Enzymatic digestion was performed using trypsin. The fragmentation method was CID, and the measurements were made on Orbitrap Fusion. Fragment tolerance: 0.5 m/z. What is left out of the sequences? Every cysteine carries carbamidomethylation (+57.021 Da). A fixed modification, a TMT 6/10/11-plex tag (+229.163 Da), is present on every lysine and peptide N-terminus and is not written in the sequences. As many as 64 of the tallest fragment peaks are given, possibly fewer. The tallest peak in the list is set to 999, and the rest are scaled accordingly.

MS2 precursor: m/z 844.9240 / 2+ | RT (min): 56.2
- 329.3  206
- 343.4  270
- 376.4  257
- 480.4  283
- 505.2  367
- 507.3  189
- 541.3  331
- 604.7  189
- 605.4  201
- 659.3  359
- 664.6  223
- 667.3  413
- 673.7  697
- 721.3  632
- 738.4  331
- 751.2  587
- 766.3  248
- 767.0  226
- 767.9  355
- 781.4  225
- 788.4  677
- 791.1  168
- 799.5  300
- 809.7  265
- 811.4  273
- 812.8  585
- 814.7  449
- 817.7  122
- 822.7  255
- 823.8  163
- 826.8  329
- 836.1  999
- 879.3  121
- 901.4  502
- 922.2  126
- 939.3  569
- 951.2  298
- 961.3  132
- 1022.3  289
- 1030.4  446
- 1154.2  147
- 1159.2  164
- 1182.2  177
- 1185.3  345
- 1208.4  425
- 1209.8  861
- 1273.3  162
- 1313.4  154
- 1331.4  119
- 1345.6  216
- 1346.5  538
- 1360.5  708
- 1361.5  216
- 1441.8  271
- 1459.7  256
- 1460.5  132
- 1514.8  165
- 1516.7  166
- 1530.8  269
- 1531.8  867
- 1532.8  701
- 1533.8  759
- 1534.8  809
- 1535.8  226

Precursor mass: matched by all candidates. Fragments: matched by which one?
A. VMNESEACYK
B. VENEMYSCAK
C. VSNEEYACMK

Answer: C, VSNEEYACMK.

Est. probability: 0.99
Assigned peaks:
parent-H2O^2+: 836.1
y9: 1360.5
b5: 788.4
y5: 901.4
y6: 1030.4
y3: 667.3
b4: 659.3
y4: 738.4
b6: 951.2
b7: 1022.3
y1: 376.4
y9 M+1: 1361.5
b1: 329.3
y2: 507.3
y8: 1273.3
b9: 1313.4